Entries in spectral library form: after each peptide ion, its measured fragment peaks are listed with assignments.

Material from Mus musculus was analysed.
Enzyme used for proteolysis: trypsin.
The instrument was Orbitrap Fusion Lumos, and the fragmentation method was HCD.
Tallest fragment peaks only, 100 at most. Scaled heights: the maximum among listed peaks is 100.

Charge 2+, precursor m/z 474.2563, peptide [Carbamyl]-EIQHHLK
120.081 3
129.066 4
129.102 43 y1-H2O
130.086 8 y1-NH3
136.075 7
140.216 3
143.706 3
144.766 3
145.061 8 a1
145.097 79
147.113 22 y1
155.082 4
157.096 3
158.092 4
159.077 3
171.249 3
173.056 36 b1
173.092 53
175.119 29
178.267 14
188.970 4
189.086 9
195.075 4
202.617 4
204.645 4
209.092 10
215.139 11
217.082 14
226.120 19
241.082 6
243.145 6
248.161 5
251.151 7
252.099 4
254.150 8
259.093 4
260.197 13 y2
265.117 4
269.124 8
275.125 5
286.141 7 b2
290.147 12
302.135 4
316.152 6
331.688 4 y5 2+
355.122 6
375.726 4
388.233 8 y6 2+
397.258 17 y3
403.232 10
411.225 6
443.750 26
452.752 29
457.235 5
465.743 16 p-NH3 2+
466.234 7
500.247 6
514.280 6
517.274 28
518.270 7
520.275 12
534.317 15 y4
551.266 7 b4
561.805 6
567.319 5
597.322 9
620.336 4
628.311 10
633.363 13
645.338 12 y5-NH3
646.315 44
647.327 13
662.374 13 y5
664.366 64
688.324 6 b5
732.413 11
757.349 12
775.354 100
802.423 6
846.390 23
Posterior probability: 0.90

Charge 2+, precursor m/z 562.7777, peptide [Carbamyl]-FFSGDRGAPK
120.081 27 immonium F
129.102 34 y1-H2O
130.086 10 y1-NH3
131.118 19
147.113 17 y1
149.044 7
157.097 12
163.087 35 a1
173.129 35
178.259 26
183.114 12
185.092 10
191.081 28 b1
201.123 54
218.150 12
226.156 8 y2-H2O
244.166 26 y2
246.128 14
246.182 7
248.071 8
257.095 12
267.150 14
274.121 22
280.513 7
296.197 13
300.117 8
319.198 14
338.152 13 b2
341.183 25
348.165 7
366.177 8
394.711 8
439.746 8
448.748 16
467.741 21 y9 2+
473.226 11
533.622 8
535.274 11
537.301 11
541.275 57
553.793 8
554.270 23 p-NH3 2+
556.798 8
560.255 8
605.607 8
662.337 13
662.838 21
664.292 8
672.399 17
700.377 20 y7
705.853 19
706.350 48
723.366 42
739.359 60
759.420 14
777.365 11
786.365 39
787.400 60 y8
810.397 100
816.352 8
832.370 13
852.448 25
853.454 31
881.391 34 b8
923.485 35
934.476 28 y9
935.459 18
983.495 12
984.486 22
1010.513 33
Posterior probability: 0.85

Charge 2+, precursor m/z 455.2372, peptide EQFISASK
120.072 2
120.081 28 immonium F
121.595 1
123.598 1
127.087 1
129.066 25
129.093 2
129.102 17 y1-H2O
130.086 3 y1-NH3
131.082 1 int SA-CO
136.075 2
147.076 6
147.113 11 y1
159.076 3 int SA
167.080 2
169.710 1
178.273 4
193.375 2
195.076 7
201.123 2 int IS
212.103 10
216.134 8 y2-H2O
223.072 6
231.113 4
232.113 2
233.165 12 int FI-CO
234.145 29 y2
235.109 2
240.098 49 b2-H2O
241.079 3 b2-NH3
246.106 2 int SAS
258.109 10 b2
261.158 5 int FI
262.157 2
305.183 17 y3
326.688 2 y6 2+
330.184 2 int FIS-H2O
334.760 2
337.036 2
342.144 5
348.194 3 int FIS
359.169 7
370.139 4
374.203 7 y4-H2O
374.718 7
381.708 3 y7-H2O 2+
387.165 27 b3-H2O
392.167 2
392.214 100 y4
401.215 2
405.175 3 b3
417.220 2
449.889 2
472.252 4
487.285 2 y5-H2O
505.298 38 y5
519.273 2
536.763 2
589.363 2
634.299 4
652.241 4
652.366 64 y6
675.365 4
763.396 8 y7-NH3
776.413 2
868.856 2
Posterior probability: 0.99